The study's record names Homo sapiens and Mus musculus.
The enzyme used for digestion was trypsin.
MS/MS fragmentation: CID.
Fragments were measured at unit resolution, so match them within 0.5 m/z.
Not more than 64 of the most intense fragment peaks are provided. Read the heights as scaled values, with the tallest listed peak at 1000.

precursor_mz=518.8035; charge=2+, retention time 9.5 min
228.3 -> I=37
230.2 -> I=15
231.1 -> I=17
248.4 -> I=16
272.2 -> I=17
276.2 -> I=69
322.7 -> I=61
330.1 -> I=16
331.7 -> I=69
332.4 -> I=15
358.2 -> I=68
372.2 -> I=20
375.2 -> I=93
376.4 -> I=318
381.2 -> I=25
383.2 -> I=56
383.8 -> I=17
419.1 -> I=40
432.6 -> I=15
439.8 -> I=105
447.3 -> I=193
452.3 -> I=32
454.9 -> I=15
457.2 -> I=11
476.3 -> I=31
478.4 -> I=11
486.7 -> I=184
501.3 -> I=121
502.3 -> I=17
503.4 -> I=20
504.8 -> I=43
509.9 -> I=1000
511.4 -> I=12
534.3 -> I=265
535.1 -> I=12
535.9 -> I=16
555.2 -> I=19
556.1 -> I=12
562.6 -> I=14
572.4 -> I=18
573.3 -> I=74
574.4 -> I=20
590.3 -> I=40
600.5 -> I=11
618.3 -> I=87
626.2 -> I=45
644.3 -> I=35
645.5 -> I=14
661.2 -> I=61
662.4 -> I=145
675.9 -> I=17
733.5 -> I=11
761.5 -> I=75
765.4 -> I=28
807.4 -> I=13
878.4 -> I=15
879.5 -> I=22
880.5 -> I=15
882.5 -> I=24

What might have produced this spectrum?
QFVQSAK(+229.16)
Estimated confidence: confident, 99%
Other candidates: n/a

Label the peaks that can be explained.
b2 = 276.2 | y4++ = 331.7 | b3 = 375.2 | y1 = 376.4 | y5++ = 381.2 | y2 = 447.3 | p-H2O++ = 509.9 | y3 = 534.3 | y3 13C = 535.1 | b5-NH3 = 573.3 | b5-NH3 13C = 574.4 | b5 = 590.3 | b6 = 661.2 | y4 = 662.4 | y5 = 761.5

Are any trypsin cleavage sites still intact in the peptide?
No missed cleavages.